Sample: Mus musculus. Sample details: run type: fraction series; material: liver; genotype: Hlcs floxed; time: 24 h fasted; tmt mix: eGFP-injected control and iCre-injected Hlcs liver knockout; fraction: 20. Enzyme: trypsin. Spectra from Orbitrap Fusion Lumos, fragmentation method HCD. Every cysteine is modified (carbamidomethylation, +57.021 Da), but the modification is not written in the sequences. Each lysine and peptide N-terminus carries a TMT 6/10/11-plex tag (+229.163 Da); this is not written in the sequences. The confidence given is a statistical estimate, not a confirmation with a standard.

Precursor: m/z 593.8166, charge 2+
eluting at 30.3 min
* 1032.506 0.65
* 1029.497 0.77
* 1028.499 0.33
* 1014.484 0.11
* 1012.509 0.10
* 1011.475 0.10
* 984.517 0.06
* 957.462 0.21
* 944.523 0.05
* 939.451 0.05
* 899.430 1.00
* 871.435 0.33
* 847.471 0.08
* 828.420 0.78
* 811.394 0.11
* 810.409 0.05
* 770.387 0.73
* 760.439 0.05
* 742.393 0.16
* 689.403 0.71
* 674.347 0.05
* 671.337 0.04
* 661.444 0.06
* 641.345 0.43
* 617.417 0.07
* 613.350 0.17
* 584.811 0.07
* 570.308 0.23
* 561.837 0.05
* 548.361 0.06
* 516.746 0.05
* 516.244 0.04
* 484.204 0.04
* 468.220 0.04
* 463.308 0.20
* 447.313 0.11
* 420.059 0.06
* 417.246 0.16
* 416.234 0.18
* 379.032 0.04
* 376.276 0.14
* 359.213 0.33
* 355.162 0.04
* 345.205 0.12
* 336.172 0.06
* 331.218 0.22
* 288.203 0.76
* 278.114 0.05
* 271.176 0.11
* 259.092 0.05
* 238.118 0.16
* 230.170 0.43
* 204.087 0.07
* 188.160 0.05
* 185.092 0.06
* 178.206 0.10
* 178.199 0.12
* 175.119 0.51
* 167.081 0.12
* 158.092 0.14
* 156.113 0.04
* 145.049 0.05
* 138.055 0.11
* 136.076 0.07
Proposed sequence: EGPGAEELR
ID confidence: very strong
PTMs: only the fixed ones
Elemental formula: C47[13C]4H84N13[15N]O18
Precursor mass error: -0.5 ppm
Backbone bonds with an ion: 8 of 8
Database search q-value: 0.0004
Protein match: Estradiol 17-beta-dehydrogenase 2 (Hsd17b2, P51658)
Protein positions: 118-126
Organism: Mus musculus
Neutral mass: 1185.619 Da
Peak labels:
158.092	y1-NH3
175.119	y1
230.170	intact tag
259.092	int EE
271.176	y2-NH3
288.203	y2
331.218	a1
355.162	int PGAE
359.213	b1
416.234	b2
417.246	y3
484.204	int PGAEE
570.308	b4
584.811	precursor-H2O++
613.350	a5
641.345	b5
674.347	y6
742.393	a6
770.387	b6
810.409	y8-H2O
811.394	y8-NH3
828.420	y8
871.435	a7
899.430	b7
984.517	a8
1012.509	b8